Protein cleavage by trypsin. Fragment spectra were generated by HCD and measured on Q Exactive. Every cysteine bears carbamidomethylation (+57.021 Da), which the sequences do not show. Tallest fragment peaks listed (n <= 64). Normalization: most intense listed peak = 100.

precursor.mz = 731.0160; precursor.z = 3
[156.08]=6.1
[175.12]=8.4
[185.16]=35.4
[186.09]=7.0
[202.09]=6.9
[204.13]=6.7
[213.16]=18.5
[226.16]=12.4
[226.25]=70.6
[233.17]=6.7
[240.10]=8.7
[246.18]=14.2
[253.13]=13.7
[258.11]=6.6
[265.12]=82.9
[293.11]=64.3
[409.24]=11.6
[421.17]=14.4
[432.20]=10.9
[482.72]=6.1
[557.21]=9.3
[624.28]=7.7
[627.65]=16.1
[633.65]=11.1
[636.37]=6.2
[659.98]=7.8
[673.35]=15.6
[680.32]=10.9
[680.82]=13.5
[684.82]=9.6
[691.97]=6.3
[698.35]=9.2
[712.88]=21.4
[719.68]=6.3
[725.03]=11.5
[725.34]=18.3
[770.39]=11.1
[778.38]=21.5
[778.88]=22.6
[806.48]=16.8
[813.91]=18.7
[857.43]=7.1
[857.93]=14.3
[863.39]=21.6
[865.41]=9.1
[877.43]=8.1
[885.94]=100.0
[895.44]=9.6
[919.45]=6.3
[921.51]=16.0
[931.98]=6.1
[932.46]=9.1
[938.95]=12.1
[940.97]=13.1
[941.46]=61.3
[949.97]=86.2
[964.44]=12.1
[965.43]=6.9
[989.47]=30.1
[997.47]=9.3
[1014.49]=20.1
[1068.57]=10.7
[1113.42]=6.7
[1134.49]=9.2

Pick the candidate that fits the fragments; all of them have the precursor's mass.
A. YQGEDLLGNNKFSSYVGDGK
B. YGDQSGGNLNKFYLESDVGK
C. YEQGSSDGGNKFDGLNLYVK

Answer: C

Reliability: almost certain
Explained peaks:
| m/z | ion |
|---|---|
| 246.18 | y2 |
| 409.24 | y3 |
| 636.37 | y5 |
| 806.48 | y7 |
| 921.51 | y8 |
| 1068.57 | y9 |
| 712.88 | y13++ |
| 770.39 | y14++ |
| 813.91 | y15++ |
| 857.43 | y16++ |
| 885.94 | y17++ |
| 949.97 | y18++ |
| 633.65 | y18+++ |
| 1014.49 | y19++ |
| 293.11 | b2 |
| 421.17 | b3 |
| 877.43 | y17-NH3++ |
| 940.97 | y18-H2O++ |
| 941.46 | y18-NH3++ |
| 265.12 | a2 |
| 725.34 | prec-NH3+++ |
| 186.09 | internal QG |
| 240.10 | internal EQ-H2O |
| 258.11 | internal EQ |
| 857.93 | y16++ isotope |